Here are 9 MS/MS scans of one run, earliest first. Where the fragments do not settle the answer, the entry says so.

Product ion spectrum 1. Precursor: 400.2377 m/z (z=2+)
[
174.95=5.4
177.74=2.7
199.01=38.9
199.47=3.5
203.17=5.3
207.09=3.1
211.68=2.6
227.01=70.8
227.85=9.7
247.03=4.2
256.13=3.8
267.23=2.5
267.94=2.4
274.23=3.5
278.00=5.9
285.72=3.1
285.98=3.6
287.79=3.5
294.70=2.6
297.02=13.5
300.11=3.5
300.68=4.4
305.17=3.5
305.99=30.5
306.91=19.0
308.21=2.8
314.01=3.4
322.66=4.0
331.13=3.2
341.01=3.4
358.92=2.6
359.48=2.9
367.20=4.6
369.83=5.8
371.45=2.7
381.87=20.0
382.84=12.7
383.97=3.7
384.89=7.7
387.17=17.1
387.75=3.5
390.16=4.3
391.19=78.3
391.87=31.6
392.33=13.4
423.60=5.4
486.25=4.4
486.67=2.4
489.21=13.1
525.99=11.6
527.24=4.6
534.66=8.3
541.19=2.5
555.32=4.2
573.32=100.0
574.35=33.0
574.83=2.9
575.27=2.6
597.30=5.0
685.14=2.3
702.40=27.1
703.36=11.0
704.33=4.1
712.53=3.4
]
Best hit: PESVLVR
ID confidence: 99%
Precursor error: +1.1 ppm | Protein match: Aconitate hydratase B (acnB, P36683) | Observed mass: 798.461 Da | Peptide ends: one end was not made by the enzyme
Peak annotations:
  174.95 y(1)
  199.01 a(2)
  227.01 b(2)
  256.13 y(2)-H2O
  274.23 y(2)
  285.98 a(3)
  314.01 b(3)
  387.17 y(3)
  391.19 p-H2O++
  486.25 y(4)
  525.99 b(5)
  555.32 y(5)-H2O
  573.32 y(5)
  574.35 y(5) isotope
  702.40 y(6)
  703.36 y(6) isotope

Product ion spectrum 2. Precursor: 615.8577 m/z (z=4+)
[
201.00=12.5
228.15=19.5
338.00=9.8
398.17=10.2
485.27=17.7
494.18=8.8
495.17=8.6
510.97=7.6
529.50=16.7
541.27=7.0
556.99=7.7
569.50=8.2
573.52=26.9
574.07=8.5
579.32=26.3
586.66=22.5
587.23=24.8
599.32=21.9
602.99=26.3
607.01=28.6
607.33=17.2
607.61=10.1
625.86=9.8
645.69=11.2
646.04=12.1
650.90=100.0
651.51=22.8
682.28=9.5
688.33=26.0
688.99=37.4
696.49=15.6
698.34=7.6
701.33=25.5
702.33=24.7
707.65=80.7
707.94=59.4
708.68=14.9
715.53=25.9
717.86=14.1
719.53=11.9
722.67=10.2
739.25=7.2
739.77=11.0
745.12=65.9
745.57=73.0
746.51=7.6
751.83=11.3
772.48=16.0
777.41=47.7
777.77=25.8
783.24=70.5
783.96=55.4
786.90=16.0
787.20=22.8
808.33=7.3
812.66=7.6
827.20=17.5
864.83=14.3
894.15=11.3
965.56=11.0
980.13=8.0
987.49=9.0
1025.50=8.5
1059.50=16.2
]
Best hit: not identified
Observed mass: 2459.402 Da

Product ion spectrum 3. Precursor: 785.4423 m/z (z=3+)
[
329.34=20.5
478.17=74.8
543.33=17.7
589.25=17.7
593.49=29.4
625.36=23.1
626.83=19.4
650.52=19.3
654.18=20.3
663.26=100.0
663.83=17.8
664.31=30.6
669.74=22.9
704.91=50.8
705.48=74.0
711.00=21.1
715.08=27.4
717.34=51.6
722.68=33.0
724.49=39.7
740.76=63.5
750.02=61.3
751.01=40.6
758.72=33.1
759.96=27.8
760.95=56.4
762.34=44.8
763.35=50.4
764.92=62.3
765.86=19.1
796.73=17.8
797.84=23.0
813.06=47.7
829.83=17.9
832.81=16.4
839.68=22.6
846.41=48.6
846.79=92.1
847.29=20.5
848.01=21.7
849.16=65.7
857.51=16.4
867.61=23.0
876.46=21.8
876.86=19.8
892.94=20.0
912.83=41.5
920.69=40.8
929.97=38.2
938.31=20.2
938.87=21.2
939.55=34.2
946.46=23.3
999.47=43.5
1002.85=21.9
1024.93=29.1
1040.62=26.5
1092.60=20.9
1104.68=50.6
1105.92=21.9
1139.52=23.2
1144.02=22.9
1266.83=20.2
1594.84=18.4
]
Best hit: AVQDVILKN(deam)GALNAAIVGQPAYK
ID confidence: 70%
Not ruled out: AVQDVILKNGALN(deam)AAIVGQPAYK, 10%; AVQ(deam)DVILKNGALNAAIVGQPAYK, 5%
Protein match: Bifunctional aldehyde-alcohol dehydrogenase AdhE (adhE, P0A9Q8) | Observed mass: 2353.305 Da
Peak annotations under the best match:
  478.17 y(4)
  589.25 y(5)-NH3
  663.26 y(6)
  669.74 b(13)++
  704.91 b(14)++
  740.76 b(15)++
  762.34 y(7)
  796.73 b(16)++
  846.79 b(17)++
  857.51 y(8)-H2O
  867.61 b(8)
  929.97 b(19)-H2O++
  938.87 b(19)++
  946.46 y(9)
  999.47 y(10)-H2O
  1092.60 y(21)++ or b(11)-H2O
  1104.68 b(22)++

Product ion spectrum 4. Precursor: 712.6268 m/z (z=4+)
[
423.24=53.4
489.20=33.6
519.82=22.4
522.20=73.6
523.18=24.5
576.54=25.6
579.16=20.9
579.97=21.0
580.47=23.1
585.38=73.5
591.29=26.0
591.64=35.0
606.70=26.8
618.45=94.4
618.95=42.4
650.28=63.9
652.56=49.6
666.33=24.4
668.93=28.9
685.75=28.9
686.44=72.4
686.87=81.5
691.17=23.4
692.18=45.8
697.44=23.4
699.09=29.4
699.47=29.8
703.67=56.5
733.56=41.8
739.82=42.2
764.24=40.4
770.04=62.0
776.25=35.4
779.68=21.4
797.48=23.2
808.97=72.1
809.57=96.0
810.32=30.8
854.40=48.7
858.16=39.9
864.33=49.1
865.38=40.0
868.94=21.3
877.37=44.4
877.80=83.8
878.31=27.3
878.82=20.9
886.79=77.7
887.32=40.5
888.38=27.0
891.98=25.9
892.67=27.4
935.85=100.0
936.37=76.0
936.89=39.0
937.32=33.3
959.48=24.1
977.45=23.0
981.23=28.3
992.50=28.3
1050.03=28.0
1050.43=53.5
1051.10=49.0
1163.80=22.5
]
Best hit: ASDVKDSSLRVPN(deam)GVSGTVIDVQVFTR
ID confidence: 80%
Not ruled out: ASDVKDSSLR(cit)VPNGVSGTVIDVQVFTR, 5%
Protein match: DNA-directed RNA polymerase subunit beta (rpoB, P0A8V4) | Observed mass: 2846.478 Da
Peak annotations under the best match:
  423.24 y(3)
  522.20 y(4)
  523.18 y(4) isotope
  579.97 b(11)++
  650.28 y(5)
  685.75 b(13)++
  686.87 y(19)+++
  733.56 b(22)+++
  739.82 y(14)++
  764.24 b(15)++
  776.25 b(23)+++
  864.33 y(7)
  886.79 b(18)++
  891.98 b(26)+++
  935.85 b(19)++
  959.48 y(8)-H2O
  977.45 y(8)
  992.50 b(20)++
  1050.43 b(21)++
  1163.80 b(23)++

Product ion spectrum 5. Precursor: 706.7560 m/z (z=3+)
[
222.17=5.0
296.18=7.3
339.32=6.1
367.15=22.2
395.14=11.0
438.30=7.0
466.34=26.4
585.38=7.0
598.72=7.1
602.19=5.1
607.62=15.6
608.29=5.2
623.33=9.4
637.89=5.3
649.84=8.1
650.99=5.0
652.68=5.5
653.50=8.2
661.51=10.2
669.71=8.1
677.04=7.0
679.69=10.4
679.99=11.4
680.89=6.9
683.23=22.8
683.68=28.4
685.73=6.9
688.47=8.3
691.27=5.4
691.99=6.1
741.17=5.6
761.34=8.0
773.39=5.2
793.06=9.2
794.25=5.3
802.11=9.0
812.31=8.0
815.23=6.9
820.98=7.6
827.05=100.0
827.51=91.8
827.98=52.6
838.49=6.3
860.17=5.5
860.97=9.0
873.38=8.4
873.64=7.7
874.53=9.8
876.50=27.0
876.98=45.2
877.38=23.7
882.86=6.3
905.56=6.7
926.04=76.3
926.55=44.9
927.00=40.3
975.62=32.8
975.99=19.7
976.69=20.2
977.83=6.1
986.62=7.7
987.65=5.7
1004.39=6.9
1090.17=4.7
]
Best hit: APVVVPAGVDVKIN(deam)GQVITIK
ID confidence: 95%
Precursor error: +0.1 ppm | Protein match: Large ribosomal subunit protein uL6 (rplF, P0AG57) | Observed mass: 2117.246 Da
Peak annotations:
  367.15 b(4)
  466.34 b(5)
  607.62 y(11)++
  623.33 b(13)++
  683.23 y(20)+++
  691.27 b(8)
  827.05 y(16)++
  873.38 y(8)
  876.98 y(17)++
  905.56 b(10)
  926.04 y(18)++
  975.62 y(19)++
  1004.39 b(11)

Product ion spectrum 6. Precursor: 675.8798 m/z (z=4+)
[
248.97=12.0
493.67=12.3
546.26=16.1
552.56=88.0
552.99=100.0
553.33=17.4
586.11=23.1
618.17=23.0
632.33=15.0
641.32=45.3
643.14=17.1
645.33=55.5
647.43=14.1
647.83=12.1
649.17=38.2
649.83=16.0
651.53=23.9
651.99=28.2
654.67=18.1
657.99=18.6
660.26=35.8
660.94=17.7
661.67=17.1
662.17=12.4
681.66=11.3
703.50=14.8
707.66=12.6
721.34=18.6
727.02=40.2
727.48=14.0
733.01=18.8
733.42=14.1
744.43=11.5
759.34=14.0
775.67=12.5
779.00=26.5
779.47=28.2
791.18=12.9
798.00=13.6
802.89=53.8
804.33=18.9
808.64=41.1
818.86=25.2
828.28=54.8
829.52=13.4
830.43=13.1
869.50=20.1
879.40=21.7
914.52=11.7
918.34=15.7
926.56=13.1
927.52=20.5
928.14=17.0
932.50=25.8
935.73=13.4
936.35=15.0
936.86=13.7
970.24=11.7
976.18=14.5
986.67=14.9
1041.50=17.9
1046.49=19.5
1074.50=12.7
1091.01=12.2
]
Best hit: YINIGVAVDTPN(deam)GLVVPVFKDVNKK
ID confidence: 35%
Not ruled out: YINIGVAVDTPNGLVVPVFKDVN(deam)KK, 10%
Observed mass: 2699.490 Da
Peak annotations under the best match:
  552.56 y(15)+++
  660.26 b(6)
  779.47 y(14)++
  828.28 y(15)++
  936.35 y(17)++
  1046.49 b(10)
  1074.50 y(9)

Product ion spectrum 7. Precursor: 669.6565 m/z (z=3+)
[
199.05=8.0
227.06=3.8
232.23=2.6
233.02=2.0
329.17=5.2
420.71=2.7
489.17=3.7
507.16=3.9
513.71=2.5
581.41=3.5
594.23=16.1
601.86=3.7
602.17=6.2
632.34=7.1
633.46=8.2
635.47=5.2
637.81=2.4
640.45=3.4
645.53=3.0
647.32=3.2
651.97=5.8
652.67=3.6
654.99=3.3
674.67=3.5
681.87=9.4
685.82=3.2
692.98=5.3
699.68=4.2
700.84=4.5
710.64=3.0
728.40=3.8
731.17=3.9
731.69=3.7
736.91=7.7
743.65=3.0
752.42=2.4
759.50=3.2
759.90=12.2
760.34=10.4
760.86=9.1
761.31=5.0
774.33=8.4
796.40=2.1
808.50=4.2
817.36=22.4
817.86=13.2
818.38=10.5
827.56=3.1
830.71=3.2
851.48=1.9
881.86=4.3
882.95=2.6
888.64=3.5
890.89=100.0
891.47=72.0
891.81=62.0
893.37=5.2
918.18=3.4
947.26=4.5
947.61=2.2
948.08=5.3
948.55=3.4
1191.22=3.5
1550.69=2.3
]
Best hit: IIFDGVNSAFHLWC(cam)N(deam)GR
ID confidence: 98%
Precursor error: +0.4 ppm | Protein match: Beta-galactosidase (lacZ, Q8X685) | Observed mass: 2005.948 Da
Peak annotations:
  227.06 b(2)
  232.23 y(2)
  329.17 y(3)-H2O
  507.16 y(4)
  581.41 y(9)++
  594.23 y(15)+++
  645.53 b(6)
  681.87 y(11)++
  759.50 b(7)
  759.90 y(13)++
  817.36 y(14)++
  888.64 b(15)++
  890.89 y(15)++
  947.61 y(16)++

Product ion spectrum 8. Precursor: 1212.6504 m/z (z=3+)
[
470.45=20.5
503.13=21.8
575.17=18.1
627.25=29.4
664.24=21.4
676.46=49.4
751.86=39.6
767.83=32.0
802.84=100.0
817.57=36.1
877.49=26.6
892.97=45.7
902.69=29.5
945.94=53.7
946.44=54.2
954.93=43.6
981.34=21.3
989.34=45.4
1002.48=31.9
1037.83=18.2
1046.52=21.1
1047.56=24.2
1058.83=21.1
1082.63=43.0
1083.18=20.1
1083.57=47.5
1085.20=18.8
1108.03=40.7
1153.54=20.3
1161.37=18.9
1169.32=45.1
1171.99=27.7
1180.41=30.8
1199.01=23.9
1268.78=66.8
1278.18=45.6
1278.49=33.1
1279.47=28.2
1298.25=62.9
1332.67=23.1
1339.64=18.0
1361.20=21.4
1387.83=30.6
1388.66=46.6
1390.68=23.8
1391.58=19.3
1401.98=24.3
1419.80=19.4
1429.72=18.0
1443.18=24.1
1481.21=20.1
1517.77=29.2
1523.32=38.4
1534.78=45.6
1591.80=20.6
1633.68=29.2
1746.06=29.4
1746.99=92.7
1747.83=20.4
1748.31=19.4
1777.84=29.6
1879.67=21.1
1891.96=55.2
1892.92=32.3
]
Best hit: ITLQN(deam)GKLNVPENPIIPYIEGDGIGVDVTPAM(ox)LK
ID confidence: 50%
Not ruled out: ITLQNGKLN(deam)VPENPIIPYIEGDGIGVDVTPAM(ox)LK, 15%; ITLQNGKLNVPEN(deam)PIIPYIEGDGIGVDVTPAM(ox)LK, 10%; ITLQ(deam)NGKLNVPENPIIPYIEGDGIGVDVTPAM(ox)LK, 5%
Protein match: Isocitrate dehydrogenase [NADP] (icd, P08200) | Observed mass: 3634.929 Da
Peak annotations under the best match:
  575.17 y(5)
  676.46 y(6)
  946.44 y(18)++
  989.34 y(9)
  1002.48 y(19)++
  1046.52 y(10)
  1058.83 y(20)++
  1082.63 b(10)
  1108.03 y(21)++
  1153.54 b(21)++
  1388.66 y(14)
  1481.21 b(28)++
  1517.77 y(15)
  1746.06 b(16)

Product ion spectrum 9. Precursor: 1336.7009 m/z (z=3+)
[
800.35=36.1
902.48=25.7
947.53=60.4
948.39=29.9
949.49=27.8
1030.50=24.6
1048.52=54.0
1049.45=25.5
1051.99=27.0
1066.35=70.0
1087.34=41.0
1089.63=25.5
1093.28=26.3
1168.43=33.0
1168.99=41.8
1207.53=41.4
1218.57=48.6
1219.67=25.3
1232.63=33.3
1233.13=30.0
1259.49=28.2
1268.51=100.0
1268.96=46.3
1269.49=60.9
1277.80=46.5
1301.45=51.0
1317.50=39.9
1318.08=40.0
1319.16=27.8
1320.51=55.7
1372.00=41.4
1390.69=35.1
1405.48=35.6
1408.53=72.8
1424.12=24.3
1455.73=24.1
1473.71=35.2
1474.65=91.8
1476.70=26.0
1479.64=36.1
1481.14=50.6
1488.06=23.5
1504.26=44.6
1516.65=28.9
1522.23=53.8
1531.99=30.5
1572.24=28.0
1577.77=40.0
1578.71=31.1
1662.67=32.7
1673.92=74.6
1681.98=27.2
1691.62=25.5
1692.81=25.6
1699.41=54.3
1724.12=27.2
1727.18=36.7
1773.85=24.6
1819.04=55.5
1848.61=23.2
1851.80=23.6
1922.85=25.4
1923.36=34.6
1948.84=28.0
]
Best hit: ELASLLSDFGLDIVAQTDLGVDSAEETGLTFIENAILK
ID confidence: 90%
Precursor error: +7.3 ppm | Protein match: dITP/XTP pyrophosphatase (rdgB, P52061) | Observed mass: 4007.081 Da
Peak annotations:
  800.35 y(7)
  947.53 y(8)
  948.39 y(8) isotope
  1030.50 y(9)-H2O or b(20)++
  1048.52 y(9)
  1049.45 y(9) isotope
  1051.99 y(20)-NH3++ or y(20)-H2O++
  1168.99 y(22)++
  1218.57 y(11)
  1219.67 y(11) isotope
  1232.63 y(23)++
  1268.51 y(24)++
  1318.08 y(25)++
  1424.12 b(28)++
  1455.73 b(14)-H2O
  1473.71 b(14)
  1481.14 b(29)++
  1488.06 y(28)++
  1516.65 y(29)++
  1522.23 b(30)-H2O++
  1577.77 y(14)
  1578.71 y(14) isotope
  1691.62 y(32)++
  1773.85 b(17)

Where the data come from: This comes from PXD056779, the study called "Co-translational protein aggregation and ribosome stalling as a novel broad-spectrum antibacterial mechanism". The sample analysed here came from Escherichia coli. Experimental condition: material: cells. Protease for the digest: trypsin. Which instrument? LTQ Orbitrap Elite. Low-resolution MS/MS; allow 0.5 m/z on fragment masses.